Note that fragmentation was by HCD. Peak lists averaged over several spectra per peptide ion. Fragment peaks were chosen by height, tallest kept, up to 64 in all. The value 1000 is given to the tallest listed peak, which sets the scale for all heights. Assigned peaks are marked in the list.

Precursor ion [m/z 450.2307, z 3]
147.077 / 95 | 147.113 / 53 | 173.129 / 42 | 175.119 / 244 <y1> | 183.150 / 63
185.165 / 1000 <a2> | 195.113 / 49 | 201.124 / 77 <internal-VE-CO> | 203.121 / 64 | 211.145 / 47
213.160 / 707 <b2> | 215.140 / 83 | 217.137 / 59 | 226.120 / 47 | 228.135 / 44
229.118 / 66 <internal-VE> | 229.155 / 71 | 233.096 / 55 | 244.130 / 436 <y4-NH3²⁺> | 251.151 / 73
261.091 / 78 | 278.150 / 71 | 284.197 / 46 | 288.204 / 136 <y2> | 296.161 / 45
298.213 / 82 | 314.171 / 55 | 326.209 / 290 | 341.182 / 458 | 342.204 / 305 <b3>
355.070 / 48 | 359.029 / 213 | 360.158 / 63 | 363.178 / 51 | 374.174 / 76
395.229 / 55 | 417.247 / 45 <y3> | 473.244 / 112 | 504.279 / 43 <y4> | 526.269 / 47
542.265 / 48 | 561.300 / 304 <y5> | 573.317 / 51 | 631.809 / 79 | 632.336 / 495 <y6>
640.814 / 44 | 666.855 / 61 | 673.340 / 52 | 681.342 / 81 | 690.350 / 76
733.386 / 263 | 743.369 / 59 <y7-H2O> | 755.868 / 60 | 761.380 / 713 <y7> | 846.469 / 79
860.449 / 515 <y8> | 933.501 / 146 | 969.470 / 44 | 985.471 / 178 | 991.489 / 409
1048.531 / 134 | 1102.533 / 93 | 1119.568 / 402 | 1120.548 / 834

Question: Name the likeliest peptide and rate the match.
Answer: VLEM(+15.99)VEAGSELR
Reliability: confident, 99%

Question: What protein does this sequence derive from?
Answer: 2-amino-3-ketobutyrate coenzyme A ligase (kbl, P0AB77), residues 288 to 299.

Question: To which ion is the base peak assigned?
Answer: m/z 185.165 = a2; the first 2 residues (VL), charge 1+, minus CO.